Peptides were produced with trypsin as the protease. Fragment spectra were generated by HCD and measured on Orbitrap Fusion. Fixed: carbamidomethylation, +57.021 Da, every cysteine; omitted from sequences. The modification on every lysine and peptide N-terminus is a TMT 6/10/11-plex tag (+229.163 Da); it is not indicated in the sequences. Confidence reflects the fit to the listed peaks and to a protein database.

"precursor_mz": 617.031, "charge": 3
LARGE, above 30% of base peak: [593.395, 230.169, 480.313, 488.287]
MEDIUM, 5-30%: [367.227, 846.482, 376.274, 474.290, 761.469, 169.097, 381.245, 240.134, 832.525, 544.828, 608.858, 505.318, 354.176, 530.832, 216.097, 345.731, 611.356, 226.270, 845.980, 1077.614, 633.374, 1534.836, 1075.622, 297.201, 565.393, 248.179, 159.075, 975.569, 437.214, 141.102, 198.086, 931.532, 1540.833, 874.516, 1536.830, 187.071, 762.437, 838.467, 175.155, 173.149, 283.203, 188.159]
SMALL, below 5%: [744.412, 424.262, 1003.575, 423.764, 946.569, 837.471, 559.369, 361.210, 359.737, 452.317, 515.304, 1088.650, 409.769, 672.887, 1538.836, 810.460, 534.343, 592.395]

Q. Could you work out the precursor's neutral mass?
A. Result 1848.071 Da; calc: (m/z − 1.00728) × 3.

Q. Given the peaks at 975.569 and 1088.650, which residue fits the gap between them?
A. Peak-to-peak difference 113.081; matches leucine or isoleucine (L/I), residue mass 113.084.

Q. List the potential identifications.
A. MKQEIQQEK
Confidence: 0.99
Could also be: none found

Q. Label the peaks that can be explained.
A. 376.274: y1 | 505.318: y2 | 633.374: y3 | 874.516: y5 | 361.210: b1 | 359.737: b2++ | 423.764: b3++ | 975.569: b4 | 488.287: b4++ | 1088.650: b5 | 544.828: b5++ | 608.858: b6++ | 672.887: b7++ | 744.412: y4-NH3 | 611.356: precursor-NH3+++ | 230.169: whole tag